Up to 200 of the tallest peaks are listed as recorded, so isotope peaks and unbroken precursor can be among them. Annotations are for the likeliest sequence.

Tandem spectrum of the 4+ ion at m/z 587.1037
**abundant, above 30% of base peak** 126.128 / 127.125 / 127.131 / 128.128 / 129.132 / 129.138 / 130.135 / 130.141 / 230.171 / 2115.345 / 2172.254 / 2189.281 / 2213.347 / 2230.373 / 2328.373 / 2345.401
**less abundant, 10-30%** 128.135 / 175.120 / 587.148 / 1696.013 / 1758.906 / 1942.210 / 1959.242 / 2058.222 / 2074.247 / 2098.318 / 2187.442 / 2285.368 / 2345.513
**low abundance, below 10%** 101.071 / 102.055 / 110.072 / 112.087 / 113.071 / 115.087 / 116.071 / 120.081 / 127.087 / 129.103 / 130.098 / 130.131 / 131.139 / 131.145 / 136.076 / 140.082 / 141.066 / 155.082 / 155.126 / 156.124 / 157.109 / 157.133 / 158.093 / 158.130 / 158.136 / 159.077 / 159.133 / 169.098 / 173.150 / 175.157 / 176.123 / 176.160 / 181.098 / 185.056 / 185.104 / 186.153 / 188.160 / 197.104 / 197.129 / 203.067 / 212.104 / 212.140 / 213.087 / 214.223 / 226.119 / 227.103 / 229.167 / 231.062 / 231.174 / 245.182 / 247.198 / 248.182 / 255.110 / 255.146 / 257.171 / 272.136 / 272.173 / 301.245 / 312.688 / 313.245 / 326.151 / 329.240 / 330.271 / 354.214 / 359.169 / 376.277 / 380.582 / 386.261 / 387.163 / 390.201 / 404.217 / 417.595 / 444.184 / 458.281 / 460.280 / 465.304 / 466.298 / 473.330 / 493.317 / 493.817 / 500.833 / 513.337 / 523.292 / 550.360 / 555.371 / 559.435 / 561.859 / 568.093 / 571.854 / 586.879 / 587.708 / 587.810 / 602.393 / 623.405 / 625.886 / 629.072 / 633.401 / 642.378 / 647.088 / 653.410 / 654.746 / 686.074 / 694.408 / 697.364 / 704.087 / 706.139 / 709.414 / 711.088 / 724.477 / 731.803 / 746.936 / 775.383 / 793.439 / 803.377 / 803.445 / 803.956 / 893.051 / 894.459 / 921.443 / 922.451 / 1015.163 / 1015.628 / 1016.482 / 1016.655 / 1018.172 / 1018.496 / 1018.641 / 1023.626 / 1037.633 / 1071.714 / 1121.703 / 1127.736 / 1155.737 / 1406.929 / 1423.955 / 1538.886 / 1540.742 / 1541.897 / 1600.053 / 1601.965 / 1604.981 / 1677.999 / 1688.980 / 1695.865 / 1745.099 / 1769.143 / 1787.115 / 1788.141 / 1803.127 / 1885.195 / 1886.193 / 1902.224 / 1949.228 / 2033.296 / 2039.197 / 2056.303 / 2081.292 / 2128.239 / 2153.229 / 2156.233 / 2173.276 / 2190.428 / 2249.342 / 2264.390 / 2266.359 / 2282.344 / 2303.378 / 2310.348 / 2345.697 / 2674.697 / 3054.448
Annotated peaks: imm Q = 101.071; imm R-NH3 = 112.087; reporter ion = 126.128; reporter ion = 127.125; reporter ion = 127.131; reporter ion = 128.128; reporter ion = 128.135; reporter ion = 129.132; reporter ion = 129.138; reporter ion = 130.131; reporter ion = 130.135; reporter ion = 130.141; reporter ion = 131.139; reporter ion = 131.145; y1-H2O+ = 157.109; y1-NH3+ = 158.093; y1+ = 175.120; y1+ isotope = 176.123; a2+ = 203.067; tag ion = 230.171; b2+ = 231.062; tag ion isotope = 231.174; y2-NH3+ = 255.146; y2+ = 272.173; a3+ = 359.169; b3+ = 387.163; b4+ = 444.184; y11+++ = 602.393; b12-H2O++ = 793.439; a8+ = 894.459; b8+ = 922.451; y8-NH3+ = 1406.929; y8+ = 1423.955; y11-NH3+ = 1788.141; y12-NH3+ = 1885.195; y12-NH3+ isotope = 1886.193; y12+ = 1902.224; y13-NH3+ = 1942.210; y13+ = 1959.242; b14+ = 2074.247; y14-NH3+ = 2098.318; y14+ = 2115.345; y15-NH3+ = 2213.347; y15+ = 2230.373; precursor+ = 2345.401
Proposed sequence: DDRGPPQRPK(tmt)LNLK(tmt)PR, 90%
Modified residues: a TMT 6/10/11-plex tag on K10 and a TMT 6/10/11-plex tag on K14 | Explained intensity: 58% | Protein: Eukaryotic translation initiation factor 4B (EIF4B, P23588) | Taxon: Homo sapiens | Neutral mass: 2344.386 Da

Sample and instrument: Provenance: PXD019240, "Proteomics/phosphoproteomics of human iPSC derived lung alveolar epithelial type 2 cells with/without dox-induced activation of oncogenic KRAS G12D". Source organism: Homo sapiens. Sample details: strain: iPSC line with NKX2-1 GFP and SFTPC tdTomato reporters; material: iPSC-derived alveolar epithelial type 2 cells; genotype: doxycycline-inducible KRAS G12D in AAVS1; extract: whole proteome; tmt mix: doxycycline vs vehicle. Protein digestion was performed with trypsin. MS instrument: Q Exactive HF-X. Fragment m/z values are singly charged equivalents where a charge could be assigned, and as recorded otherwise.